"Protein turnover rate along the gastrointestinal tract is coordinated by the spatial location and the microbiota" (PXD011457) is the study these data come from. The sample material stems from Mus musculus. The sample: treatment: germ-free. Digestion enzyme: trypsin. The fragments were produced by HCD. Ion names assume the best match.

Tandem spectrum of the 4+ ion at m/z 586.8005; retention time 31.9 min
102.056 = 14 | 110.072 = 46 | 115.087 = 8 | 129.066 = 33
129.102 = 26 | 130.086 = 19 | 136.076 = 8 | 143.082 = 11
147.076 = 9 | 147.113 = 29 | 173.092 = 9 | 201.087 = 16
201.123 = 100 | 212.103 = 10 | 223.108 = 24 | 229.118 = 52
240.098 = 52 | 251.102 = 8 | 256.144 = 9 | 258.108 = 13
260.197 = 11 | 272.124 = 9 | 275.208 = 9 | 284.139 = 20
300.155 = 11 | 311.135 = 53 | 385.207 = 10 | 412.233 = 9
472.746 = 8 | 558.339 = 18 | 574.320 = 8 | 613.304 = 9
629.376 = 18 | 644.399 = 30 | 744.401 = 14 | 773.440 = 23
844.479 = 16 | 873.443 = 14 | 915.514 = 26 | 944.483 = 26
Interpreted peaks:
y1: 147.113
y5: 574.320
b2: 143.082
b6: 613.304
y1-H2O: 129.102
y1-NH3: 130.086
a2: 115.087
H immonium: 110.072
Best candidate: AAQRADLQNHLDTAQHALQDK - 60%
Observed mass: 2343.173 Da